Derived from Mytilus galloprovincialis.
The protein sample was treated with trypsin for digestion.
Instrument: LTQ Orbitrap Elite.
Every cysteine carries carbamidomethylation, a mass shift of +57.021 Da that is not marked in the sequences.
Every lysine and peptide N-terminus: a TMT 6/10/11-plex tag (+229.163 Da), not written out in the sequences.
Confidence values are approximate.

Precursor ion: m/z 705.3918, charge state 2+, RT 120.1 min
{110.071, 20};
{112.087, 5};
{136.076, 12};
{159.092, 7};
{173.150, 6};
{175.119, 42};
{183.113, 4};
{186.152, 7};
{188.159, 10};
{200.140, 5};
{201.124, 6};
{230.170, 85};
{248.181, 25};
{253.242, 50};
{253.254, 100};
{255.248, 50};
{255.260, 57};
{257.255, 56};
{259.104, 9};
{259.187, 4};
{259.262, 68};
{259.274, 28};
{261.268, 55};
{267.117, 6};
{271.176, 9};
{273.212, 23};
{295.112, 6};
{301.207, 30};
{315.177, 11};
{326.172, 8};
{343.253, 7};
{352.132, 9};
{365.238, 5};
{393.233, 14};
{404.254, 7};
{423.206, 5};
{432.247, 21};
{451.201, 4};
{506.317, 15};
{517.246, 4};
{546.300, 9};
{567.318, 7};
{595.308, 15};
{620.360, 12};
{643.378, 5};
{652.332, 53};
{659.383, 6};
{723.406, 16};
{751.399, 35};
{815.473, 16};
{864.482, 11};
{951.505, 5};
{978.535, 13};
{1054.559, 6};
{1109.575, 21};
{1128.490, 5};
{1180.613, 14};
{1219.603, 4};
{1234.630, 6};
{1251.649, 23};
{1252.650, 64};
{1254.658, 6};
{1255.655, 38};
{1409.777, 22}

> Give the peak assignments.
imm. R-NH3 at 112.087, imm. Y at 136.076, y1 at 175.119, intact tag at 230.170, internal SGN at 259.104, y2-NH3 at 271.176, a1 at 273.212, b1 at 301.207, internal MYG at 352.132, a2 at 404.254, b2 at 432.247, internal MYGV at 451.201, y5 at 546.300, a3 at 567.318, b3 at 595.308, b4 at 652.332, y6 at 659.383, a5 at 723.406, b5 at 751.399, y8 at 815.473, b6 at 864.482, y9 at 978.535, y10 at 1109.575, precursor at 1409.777

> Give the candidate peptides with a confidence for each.
1. AMYGVLSGNLR: near certain

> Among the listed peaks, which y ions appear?
y1, y5, y6, y8, y9 and y10.

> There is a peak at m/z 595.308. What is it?
Identity of m/z 595.308: b3 - the first 3 residues (AMY), charge 1+.

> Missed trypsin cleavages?
Zero missed sites.